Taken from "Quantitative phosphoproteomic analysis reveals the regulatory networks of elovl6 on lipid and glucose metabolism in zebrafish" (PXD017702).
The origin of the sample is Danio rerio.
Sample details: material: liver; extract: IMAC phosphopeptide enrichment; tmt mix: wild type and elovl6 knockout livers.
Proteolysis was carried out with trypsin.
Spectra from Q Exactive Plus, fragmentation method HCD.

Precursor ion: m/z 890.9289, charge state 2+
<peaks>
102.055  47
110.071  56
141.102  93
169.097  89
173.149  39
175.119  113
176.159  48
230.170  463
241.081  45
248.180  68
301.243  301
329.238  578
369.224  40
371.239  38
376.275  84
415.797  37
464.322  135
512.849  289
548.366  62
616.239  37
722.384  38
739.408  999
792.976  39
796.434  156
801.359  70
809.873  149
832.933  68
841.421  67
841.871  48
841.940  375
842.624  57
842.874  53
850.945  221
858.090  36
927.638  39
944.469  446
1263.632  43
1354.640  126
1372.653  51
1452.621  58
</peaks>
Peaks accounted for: 175.119 y1, 371.239 y3, 739.408 y7, 1452.621 y13, 329.238 b1, 722.384 y7-NH3, 1354.640 y13-H3PO4, 944.469 b7-H3PO4, 301.243 a1, 841.940 p-H3PO4++, 230.170 intact tag
Possible identities:
1) [TMT6plex]-VPSSTC[Carbamidomethyl]T[Phospho]PPSSPVR | tentative
2) [TMT6plex]-VPSS[Phospho]TC[Carbamidomethyl]TPPSSPVR | speculative
3) [TMT6plex]-VPS[Phospho]STC[Carbamidomethyl]TPPSSPVR | speculative
4) [TMT6plex]-VPSST[Phospho]C[Carbamidomethyl]TPPSSPVR | speculative
Protein: Alpha-adducin (add1, A0A8M9PQG8); Protein's organism: Danio rerio; Observed mass: 1779.843 Da